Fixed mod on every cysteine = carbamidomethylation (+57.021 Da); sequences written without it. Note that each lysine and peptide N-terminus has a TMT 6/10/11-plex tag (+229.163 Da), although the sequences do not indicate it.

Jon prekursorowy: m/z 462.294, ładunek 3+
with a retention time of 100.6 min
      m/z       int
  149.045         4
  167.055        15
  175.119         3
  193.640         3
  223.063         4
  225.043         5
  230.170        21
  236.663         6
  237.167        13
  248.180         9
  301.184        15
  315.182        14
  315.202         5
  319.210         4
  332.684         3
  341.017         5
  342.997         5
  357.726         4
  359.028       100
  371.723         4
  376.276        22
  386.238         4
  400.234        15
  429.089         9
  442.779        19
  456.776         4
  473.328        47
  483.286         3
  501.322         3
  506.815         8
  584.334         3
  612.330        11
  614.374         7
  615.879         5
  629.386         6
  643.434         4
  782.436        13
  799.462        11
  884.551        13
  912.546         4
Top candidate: RNELGLPK (confidence 0.99)
Modifications: only the fixed ones; Bonds covered: 6 of 7; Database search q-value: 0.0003; Species: Homo sapiens; Residues whose order the peaks leave open: N2-E3
Annotated peaks: 473.328 -> y2, 376.276 -> y1, 230.170 -> whole tag, 400.234 -> b5++, 315.182 -> b3++, 884.551 -> a6, 237.167 -> y2++, 782.436 -> b5-NH3, 799.462 -> b5, 612.330 -> b3-NH3, 371.723 -> b4++, 643.434 -> y4, 456.776 -> b6++, 912.546 -> b6, 483.286 -> b2-NH3, 193.640 -> b1++

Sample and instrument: Sample source (organism): Homo sapiens. Conditions of this sample: material: lung tissue; clinical group: never-smoker lung adenocarcinoma without EGFR or ALK alteration; extract: tryptic peptides, high-pH reversed-phase fraction, global proteome; fraction: 5. Proteins were digested with trypsin. Run on Q Exactive, fragmented with HCD.